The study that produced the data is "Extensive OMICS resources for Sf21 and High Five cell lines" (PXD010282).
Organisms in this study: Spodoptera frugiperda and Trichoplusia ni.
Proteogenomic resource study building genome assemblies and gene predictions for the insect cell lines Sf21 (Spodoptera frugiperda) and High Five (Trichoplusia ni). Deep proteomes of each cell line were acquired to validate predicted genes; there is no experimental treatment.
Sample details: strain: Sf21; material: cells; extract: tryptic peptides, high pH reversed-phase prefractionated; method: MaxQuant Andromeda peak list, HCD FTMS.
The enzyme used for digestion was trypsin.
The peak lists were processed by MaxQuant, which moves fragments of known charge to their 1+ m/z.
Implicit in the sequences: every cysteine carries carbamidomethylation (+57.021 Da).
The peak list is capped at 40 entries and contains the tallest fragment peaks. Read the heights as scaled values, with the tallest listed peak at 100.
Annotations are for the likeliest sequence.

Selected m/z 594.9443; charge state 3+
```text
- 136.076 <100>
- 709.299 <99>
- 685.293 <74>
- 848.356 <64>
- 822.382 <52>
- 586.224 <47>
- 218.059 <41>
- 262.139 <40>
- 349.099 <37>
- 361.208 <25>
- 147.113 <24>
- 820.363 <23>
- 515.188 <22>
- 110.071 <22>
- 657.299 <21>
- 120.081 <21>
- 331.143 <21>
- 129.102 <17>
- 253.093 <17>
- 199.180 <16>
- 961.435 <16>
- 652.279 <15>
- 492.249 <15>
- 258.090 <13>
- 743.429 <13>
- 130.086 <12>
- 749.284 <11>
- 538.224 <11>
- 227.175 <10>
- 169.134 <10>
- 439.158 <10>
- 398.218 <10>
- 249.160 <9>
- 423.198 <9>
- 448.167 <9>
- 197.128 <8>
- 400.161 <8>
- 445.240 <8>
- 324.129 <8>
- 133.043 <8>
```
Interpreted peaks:
147.11  y1
262.14  y2
361.21  y3
492.25  y4
652.28  y5
709.30  y6
822.38  y7
400.16  b3
515.19  b4
586.22  b5
685.29  b6
848.36  b7
961.44  b8
129.10  y1-H2O
130.09  y1-NH3
657.30  a6
820.36  a7
199.18  internal II-CO
218.06  internal GC
227.18  internal II
253.09  internal DH
324.13  internal HDA
331.14  internal IGC
349.10  internal GCM
423.20  internal HDAV
439.16  internal DHDA
448.17  internal GCMV
110.07  H immonium
120.08  F immonium
133.04  C(cam) immonium
136.08  Y immonium
Proposed peptide: FDHDAVYIIGCMVDK
Certainty: 0.99
Modified residues: only the fixed ones
Molecular formula: C79H119N19O24S2
Precursor mass error: -0.3 ppm
Matched intensity: 91%
Order not fixed by the main ion series: F1-H3